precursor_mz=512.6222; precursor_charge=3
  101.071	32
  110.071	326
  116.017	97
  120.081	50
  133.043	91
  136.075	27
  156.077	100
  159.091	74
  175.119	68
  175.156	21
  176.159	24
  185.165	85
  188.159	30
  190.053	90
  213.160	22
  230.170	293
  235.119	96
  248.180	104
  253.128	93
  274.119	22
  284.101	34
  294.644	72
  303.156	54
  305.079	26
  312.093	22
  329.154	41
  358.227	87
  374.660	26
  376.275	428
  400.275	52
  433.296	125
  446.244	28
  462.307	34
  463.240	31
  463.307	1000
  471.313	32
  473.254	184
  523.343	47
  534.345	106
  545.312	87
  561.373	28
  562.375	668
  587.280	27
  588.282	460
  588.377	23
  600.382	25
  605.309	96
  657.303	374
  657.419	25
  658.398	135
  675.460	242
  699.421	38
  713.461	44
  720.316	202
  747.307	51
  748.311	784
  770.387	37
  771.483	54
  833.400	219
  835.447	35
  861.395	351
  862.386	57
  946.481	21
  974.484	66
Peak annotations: [(133.043, "C(cam) immonium"), (185.165, "internal-LV-CO"), (213.160, "internal-LV"), (230.170, "intact tag"), (274.119, "internal-C(+57.02)I"), (358.227, "b2"), (376.275, "y1"), (463.307, "y2"), (473.254, "b3"), (562.375, "y3"), (588.282, "b4"), (675.460, "y4"), (720.316, "a5"), (748.311, "b5"), (833.400, "a6"), (861.395, "b6"), (946.481, "a7"), (974.484, "b7")]
Candidates, best first:
1) (+229.16)-GADDC(+57.02)ILVSK(+229.16) - very high
Formula: C60[13C]8H116N14[15N]2O21S | Calculated monoisotopic mass: 1534.8431 Da | Mass error: +1.1 ppm | Matched intensity: 63% | Cleavages seen: 8 of 9 | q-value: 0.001 | Protein's organism: Gallus gallus

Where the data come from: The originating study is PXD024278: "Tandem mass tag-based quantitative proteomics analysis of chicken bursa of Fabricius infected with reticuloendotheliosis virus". The biological source of the sample is Gallus gallus. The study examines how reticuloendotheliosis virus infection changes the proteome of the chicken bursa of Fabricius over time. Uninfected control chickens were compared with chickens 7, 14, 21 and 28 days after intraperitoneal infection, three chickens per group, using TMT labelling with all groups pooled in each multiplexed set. Conditions of this sample: strain: specific-pathogen-free chicken; material: bursa of Fabricius; fraction: 8. Enzymatic digestion was performed using trypsin. The spectra come from Q Exactive Plus, and fragmentation was by HCD.